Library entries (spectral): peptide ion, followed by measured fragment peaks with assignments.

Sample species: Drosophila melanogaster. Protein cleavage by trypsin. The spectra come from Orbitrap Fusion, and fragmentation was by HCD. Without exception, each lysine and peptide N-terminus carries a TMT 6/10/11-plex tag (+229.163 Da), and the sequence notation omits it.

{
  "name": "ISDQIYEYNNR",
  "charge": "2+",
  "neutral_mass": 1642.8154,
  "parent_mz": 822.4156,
  "mass": [136.076, 158.093, 173.150, 175.119, 176.160, 186.153, 188.160, 230.170, 238.082, 244.093, 255.109, 265.118, 272.135, 278.114, 289.162, 293.113, 315.259, 331.125, 343.254, 352.125, 369.152, 386.178, 402.292, 403.205, 403.250, 430.287, 431.245, 444.209, 473.329, 515.189, 532.216, 545.314, 549.242, 562.340, 566.269, 645.378, 673.373, 695.312, 758.462, 786.457, 813.908, 814.406, 858.375, 921.526, 949.521, 971.460, 1050.569, 1078.563, 1081.508, 1082.495, 1099.518, 1100.521, 1214.545, 1215.548, 1242.630, 1301.577, 1302.580, 1414.661, 1415.665, 1468.677, 1469.677, 1485.699, 1486.700, 1487.701],
  "h": [30, 7, 3, 23, 4, 4, 7, 100, 3, 3, 5, 4, 14, 4, 7, 10, 33, 9, 28, 5, 7, 12, 3, 6, 4, 10, 6, 7, 5, 4, 5, 66, 7, 6, 32, 8, 50, 6, 11, 39, 7, 8, 13, 4, 15, 7, 4, 18, 4, 9, 32, 34, 5, 5, 3, 20, 26, 4, 7, 4, 8, 7, 24, 26],
  "ion": ["Y immonium", "y1-NH3", "", "y1", "", "", "", "tag ion", "", "int(DQ)", "", "int(YE-CO)", "y2-NH3", "int(YN)", "y2", "int(YE)", "a1", "int(SDQ)", "b1", "", "", "y3-NH3", "a2", "y3", "", "b2", "", "int(SDQI)", "", "", "", "b3", "y4-NH3", "", "y4", "a4", "b4", "y5", "a5", "b5", "precursor-NH3++", "precursor-NH3++ M+1", "y6", "a6", "b6", "y7", "a7", "b7", "y8-H2O", "y8-NH3", "y8", "y8 M+1", "y9", "y9 M+1", "", "y10", "y10 M+1", "", "", "", "", "", "", ""]
}
Estimated confidence: 99%